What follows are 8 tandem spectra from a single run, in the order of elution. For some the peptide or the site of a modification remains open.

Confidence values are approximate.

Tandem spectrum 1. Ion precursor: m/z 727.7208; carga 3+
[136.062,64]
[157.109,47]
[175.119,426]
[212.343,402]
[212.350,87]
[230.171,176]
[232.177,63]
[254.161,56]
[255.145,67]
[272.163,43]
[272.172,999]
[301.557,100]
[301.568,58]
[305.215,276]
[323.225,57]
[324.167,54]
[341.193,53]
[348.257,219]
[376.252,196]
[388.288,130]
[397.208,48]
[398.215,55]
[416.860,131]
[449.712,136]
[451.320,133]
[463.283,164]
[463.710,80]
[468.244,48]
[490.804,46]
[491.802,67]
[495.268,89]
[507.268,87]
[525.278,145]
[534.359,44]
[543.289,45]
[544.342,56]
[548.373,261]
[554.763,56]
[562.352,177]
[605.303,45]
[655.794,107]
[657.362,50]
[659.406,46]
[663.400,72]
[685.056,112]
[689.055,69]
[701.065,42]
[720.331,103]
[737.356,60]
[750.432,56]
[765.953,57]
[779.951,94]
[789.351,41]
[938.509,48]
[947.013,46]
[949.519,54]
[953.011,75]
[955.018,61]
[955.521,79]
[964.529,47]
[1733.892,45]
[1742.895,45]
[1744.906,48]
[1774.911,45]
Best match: [TMTpro]-ASVTSTSTSK[TMTpro]PSS[Phospho]PR (0.95)
Labelled peaks: 157.109: y1-H2O; 175.119: y1; 254.161: y2-H2O; 255.145: y2-NH3; 272.172: y2; 305.215: intact tag; 341.193: y3-H3PO4; 348.257: a1; 376.252: b1; 463.283: b2; 525.278: y5-H3PO4; 534.359: a3; 544.342: b3-H2O; 562.352: b3; 663.400: b4; 750.432: b5; 779.951: b10^2; 938.509: b7

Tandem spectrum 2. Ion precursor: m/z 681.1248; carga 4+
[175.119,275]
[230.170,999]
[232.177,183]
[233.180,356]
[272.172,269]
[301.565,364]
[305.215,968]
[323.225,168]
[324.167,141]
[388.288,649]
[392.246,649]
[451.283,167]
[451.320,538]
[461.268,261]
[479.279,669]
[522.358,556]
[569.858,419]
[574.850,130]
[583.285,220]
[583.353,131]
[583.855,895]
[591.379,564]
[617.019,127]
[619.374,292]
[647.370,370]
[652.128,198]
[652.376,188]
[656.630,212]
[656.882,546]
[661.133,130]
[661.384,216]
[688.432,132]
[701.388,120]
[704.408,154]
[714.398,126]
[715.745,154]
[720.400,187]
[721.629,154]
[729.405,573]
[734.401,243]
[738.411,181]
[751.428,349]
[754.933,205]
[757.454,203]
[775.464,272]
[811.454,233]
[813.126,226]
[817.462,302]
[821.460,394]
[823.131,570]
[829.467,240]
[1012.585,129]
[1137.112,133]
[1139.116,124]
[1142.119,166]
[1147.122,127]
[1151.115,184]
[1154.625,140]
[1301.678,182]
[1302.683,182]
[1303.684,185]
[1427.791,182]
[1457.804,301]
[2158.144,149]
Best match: [TMTpro]-SSPASK[TMTpro]PGSTPSRPSS[Phospho]AK[TMTpro] (0.90) / [TMTpro]-SSPASK[TMTpro]PGSTPSRPS[Phospho]SAK[TMTpro] (0.05)
Labelled peaks for the leading candidate: 305.215: intact tag; 392.246: b1; 451.283: a2; 451.320: y1; 461.268: b2-H2O; 479.279: b2; 522.358: y2; 574.850: b6-H2O^2; 583.855: b6^2; 591.379: y3-H3PO4; 617.019: b13^3; 619.374: a4; 647.370: b4; 652.376: b8-NH3^2; 656.630: parent-H3PO4^4; 656.882: parent-H3PO4^4+i; 688.432: internal PASK[TMTpro]; 704.408: b9^2; 729.405: y12-H3PO4^2; 734.401: b5; 754.933: b10^2; 775.464: y5-H3PO4; 1457.804: y12-H3PO4

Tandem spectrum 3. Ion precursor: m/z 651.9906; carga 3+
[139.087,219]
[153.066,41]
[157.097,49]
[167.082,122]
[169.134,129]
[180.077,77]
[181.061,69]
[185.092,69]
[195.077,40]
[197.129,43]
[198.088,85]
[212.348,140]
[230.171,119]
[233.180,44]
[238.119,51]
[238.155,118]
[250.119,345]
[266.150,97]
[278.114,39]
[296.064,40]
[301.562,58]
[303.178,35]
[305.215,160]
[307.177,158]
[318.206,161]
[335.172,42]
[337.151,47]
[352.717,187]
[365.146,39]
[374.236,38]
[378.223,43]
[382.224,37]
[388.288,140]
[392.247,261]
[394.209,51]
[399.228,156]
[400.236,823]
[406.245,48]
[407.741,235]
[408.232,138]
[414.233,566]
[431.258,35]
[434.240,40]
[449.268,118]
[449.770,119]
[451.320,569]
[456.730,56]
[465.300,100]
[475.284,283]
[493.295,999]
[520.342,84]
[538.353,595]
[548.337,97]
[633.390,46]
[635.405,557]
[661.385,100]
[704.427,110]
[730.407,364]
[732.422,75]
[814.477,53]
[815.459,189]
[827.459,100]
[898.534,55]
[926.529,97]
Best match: [TMTpro]-STPAS[Phospho]PVQS[Phospho]PSK[TMTpro] (0.99)
Labelled peaks: 157.097: internal PS-CO; 167.082: internal PS-H2O; 169.134: internal PV-CO; 185.092: internal PS; 197.129: internal PV; 296.064: internal QS[Phospho]; 305.215: intact tag; 318.206: y3^2; 352.717: y4-H3PO4^2; 392.247: b1; 451.320: y1; 456.730: y5-H2O^2; 465.300: a2; 475.284: b2-H2O; 493.295: b2; 520.342: y2-H2O; 538.353: y2; 633.390: a4; 635.405: y3; 661.385: b4; 704.427: y4-H3PO4; 730.407: b5-H3PO4; 827.459: b6-H3PO4; 926.529: b7-H3PO4

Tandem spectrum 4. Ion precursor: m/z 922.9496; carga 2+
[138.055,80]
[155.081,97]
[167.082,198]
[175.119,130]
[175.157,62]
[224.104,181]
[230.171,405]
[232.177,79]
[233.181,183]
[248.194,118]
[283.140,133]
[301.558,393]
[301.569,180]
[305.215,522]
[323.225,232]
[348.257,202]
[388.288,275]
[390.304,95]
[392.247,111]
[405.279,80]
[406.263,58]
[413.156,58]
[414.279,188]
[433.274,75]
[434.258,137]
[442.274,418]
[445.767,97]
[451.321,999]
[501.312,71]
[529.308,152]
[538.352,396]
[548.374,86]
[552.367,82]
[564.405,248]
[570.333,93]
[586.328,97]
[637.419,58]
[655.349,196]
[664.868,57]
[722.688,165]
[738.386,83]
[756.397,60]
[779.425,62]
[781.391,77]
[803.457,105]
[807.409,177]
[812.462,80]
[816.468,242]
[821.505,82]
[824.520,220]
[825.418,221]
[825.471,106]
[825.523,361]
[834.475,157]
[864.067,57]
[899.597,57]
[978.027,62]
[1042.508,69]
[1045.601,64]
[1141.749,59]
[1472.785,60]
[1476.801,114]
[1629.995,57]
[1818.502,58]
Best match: [TMTpro]-HSGS[Phospho]TS[Phospho]PYLK[TMTpro] (0.55) / [TMTpro]-HSGST[Phospho]S[Phospho]PYLK[TMTpro] (0.45)
Labelled peaks for the leading candidate: 305.215: intact tag; 414.279: a1; 442.274: b1; 451.321: y1; 501.312: a2; 529.308: b2; 564.405: y2; 586.328: b3; 655.349: b4-H3PO4; 756.397: b5-H3PO4; 824.520: y4

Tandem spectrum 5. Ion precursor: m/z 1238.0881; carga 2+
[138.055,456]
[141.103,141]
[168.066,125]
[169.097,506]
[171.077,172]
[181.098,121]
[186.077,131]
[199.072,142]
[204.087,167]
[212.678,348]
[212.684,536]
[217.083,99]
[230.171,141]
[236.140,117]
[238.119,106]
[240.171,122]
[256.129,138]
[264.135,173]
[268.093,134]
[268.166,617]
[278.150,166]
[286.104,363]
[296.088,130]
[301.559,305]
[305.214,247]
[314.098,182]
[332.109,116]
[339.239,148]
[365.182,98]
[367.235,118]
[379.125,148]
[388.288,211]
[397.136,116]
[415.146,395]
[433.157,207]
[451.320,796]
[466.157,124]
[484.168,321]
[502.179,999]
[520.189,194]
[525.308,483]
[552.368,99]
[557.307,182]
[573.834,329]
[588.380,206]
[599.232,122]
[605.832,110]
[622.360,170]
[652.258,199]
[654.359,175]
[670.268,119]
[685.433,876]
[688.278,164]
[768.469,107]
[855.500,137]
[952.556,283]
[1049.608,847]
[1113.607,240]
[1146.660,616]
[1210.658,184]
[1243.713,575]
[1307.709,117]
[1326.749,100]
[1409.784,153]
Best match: [Acetyl]-SSDTSPAVVTT[Phospho]PPPPSM[Oxidation]PHK[TMTpro] (0.65) / [Acetyl]-SSDTSPAVVT[Phospho]TPPPPSM[Oxidation]PHK[TMTpro] (0.25)
Labelled peaks for the leading candidate: 199.072: b2-H2O; 217.083: b2; 238.119: internal SPA-H2O; 256.129: internal SPA; 268.166: internal PAV; 305.214: intact tag; 314.098: b3-H2O; 332.109: b3; 367.235: internal PAVV; 415.146: b4-H2O; 433.157: b4; 451.320: y1; 502.179: b5-H2O; 520.189: b5; 588.380: y2; 599.232: b6-H2O; 670.268: b7-H2O; 685.433: y3; 688.278: b7; 768.469: y4-CH4SO; 855.500: y5-CH4SO; 952.556: y6-CH4SO; 1049.608: y7-CH4SO; 1113.607: y7; 1146.660: y8-CH4SO; 1210.658: y8; 1243.713: y9-CH4SO; 1307.709: y9

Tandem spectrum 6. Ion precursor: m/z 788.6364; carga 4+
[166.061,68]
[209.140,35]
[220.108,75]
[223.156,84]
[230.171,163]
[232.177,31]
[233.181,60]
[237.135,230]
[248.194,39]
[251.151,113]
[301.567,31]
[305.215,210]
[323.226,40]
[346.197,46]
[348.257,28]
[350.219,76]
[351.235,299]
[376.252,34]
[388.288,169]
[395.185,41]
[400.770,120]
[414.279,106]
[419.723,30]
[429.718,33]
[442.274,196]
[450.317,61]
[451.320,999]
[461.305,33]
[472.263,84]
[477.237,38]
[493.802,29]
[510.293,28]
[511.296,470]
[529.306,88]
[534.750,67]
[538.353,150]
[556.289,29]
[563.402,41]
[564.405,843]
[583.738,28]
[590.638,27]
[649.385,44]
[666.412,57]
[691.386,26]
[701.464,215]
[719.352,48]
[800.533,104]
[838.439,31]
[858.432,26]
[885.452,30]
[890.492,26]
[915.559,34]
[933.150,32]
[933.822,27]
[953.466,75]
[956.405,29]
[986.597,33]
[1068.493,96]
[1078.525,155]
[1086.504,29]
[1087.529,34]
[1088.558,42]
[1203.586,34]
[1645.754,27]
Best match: [TMTpro]-HSPT[Phospho]EDDES[Phospho]AK[TMTpro]AEADVHLK[TMTpro] (0.55) / [TMTpro]-HS[Phospho]PTEDDES[Phospho]AK[TMTpro]AEADVHLK[TMTpro] (0.45)
Labelled peaks for the leading candidate: 209.140: internal VH-CO; 223.156: internal HL-CO; 237.135: internal VH; 251.151: internal HL; 305.215: intact tag; 350.219: internal VHL; 351.235: y3^2; 395.185: b4-H2O^2; 400.770: y4^2; 414.279: a1; 419.723: b5-H3PO4^2; 442.274: b1; 451.320: y1; 477.237: b6-H3PO4^2; 493.802: y6^2; 511.296: b2-H2O; 529.306: b2; 534.750: b7-H3PO4^2; 564.405: y2; 583.738: b7^2; 701.464: y3; 800.533: y4; 838.439: b5-H3PO4; 915.559: y5; 953.466: b6-H3PO4; 986.597: y6; 1068.493: b7-H3PO4

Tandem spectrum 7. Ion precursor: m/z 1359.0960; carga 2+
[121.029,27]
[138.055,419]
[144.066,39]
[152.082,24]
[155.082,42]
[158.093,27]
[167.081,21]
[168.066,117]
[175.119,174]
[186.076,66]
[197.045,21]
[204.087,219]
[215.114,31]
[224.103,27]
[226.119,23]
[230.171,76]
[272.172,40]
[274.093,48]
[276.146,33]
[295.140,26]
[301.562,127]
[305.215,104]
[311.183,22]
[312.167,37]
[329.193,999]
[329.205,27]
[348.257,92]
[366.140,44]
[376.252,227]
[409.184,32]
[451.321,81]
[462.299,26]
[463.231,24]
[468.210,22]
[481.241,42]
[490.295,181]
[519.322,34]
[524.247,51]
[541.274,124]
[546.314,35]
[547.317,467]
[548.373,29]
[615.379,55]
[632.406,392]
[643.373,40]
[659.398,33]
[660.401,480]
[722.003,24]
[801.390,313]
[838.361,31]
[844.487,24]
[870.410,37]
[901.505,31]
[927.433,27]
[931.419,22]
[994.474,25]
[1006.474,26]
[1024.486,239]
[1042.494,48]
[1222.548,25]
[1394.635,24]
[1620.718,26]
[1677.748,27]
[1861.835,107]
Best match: [TMTpro]-ANGLPSGPET[Phospho]ASEPGS[Phospho]PYPDGPR (0.50) / [TMTpro]-ANGLPSGPETAS[Phospho]EPGS[Phospho]PYPDGPR (0.45)
Labelled peaks for the leading candidate: 155.082: internal GP; 158.093: y1-NH3; 175.119: y1; 272.172: y2; 305.215: intact tag; 311.183: y3-H2O; 312.167: y3-NH3; 329.193: y3; 348.257: a1; 376.252: b1; 462.299: a2; 468.210: internal PSGPE; 490.295: b2; 519.322: a3; 524.247: y5-NH3; 541.274: y5; 547.317: b3; 632.406: a4; 643.373: b4-NH3; 660.401: b4; 801.390: y7; 844.487: b6; 870.410: y8-H3PO4; 901.505: b7; 927.433: y9-H3PO4; 1024.486: y10-H3PO4

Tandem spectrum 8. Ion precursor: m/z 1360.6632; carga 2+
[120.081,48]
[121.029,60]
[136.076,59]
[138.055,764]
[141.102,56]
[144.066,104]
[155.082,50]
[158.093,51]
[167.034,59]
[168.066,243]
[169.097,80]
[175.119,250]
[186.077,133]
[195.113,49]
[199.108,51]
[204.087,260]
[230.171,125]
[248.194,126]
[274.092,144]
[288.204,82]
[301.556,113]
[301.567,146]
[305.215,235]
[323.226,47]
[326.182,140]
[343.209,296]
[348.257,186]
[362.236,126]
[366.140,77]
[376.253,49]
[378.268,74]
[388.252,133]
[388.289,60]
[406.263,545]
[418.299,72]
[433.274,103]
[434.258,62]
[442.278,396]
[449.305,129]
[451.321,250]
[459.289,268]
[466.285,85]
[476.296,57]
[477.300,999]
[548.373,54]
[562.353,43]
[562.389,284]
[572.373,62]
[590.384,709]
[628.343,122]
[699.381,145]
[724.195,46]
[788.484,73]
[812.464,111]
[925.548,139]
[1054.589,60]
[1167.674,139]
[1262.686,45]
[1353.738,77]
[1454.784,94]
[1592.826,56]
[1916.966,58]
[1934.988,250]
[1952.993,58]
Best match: [TMTpro]-TALPTS[Phospho]GSS[Phospho]TGELELLAGEVPAR (0.45) / [TMTpro]-TALPTS[Phospho]GS[Phospho]STGELELLAGEVPAR (0.30) / [TMTpro]-TALPTSGS[Phospho]S[Phospho]TGELELLAGEVPAR (0.15)
Labelled peaks for the leading candidate: 141.102: internal PA-CO; 158.093: y1-NH3; 169.097: internal PA; 175.119: y1; 199.108: internal PT; 305.215: intact tag; 326.182: y3-NH3; 343.209: y3; 378.268: a1; 406.263: b1; 442.278: y4; 449.305: a2; 459.289: b2-H2O; 477.300: b2; 562.389: a3; 572.373: b3-H2O; 590.384: b3; 628.343: y6; 699.381: y7; 788.484: b5; 812.464: y8; 925.548: y9; 1054.589: y10; 1167.674: y11; 1353.738: y13; 1454.784: y14

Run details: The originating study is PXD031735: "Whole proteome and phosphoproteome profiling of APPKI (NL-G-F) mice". This sample is of Mus musculus origin. The sample: material: brain. The proteins had been digested by trypsin. The peptide ions were fragmented by HCD; the mass spectrometer was Q Exactive HF.